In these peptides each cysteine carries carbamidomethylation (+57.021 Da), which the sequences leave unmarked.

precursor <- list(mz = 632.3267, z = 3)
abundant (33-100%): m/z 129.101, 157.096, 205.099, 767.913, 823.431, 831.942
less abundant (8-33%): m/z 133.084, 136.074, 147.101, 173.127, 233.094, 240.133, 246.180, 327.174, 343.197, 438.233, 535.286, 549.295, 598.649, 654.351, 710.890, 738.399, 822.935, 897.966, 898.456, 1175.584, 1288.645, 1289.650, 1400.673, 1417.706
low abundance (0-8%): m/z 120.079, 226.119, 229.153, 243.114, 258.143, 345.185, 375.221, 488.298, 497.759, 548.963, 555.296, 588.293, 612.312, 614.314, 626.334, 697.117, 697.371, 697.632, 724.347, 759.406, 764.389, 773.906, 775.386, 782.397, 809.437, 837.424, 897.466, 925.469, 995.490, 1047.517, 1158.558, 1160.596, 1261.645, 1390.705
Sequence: TMQNLNDRLASYLEKV (confidence 99%)
PTMs: none
Calculated mass: 1893.9618 Da
Error: -1.9 ppm
Peak assignments: y2 +KV at 246.180, y3 +E at 375.221, y6 +SYL at 738.399, y7 +A at 809.437, y11++ at 654.351, y12++ +L at 710.890, y13++ +N at 767.913, y14++ +Q at 831.942, y15++ +M at 897.466, b2 +TM at 233.094, y2-NH3 at 229.153, y13-NH3++ at 759.406, y14-H2O++ at 822.935, y14-NH3++ at 823.431, a2 at 205.099, int(EK-H2O) at 240.133, int(EK) at 258.143, Y immonium at 136.074, y15++ iso1 at 897.966

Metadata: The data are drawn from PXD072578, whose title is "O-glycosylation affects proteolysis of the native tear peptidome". Sample organism: Homo sapiens. Sample details: material: tear fluid; extract: endogenous peptides (10 kDa filtrate). Enzyme field: none; sample not digested. The fragmentation method was HCD, and the measurements were made on Orbitrap Eclipse.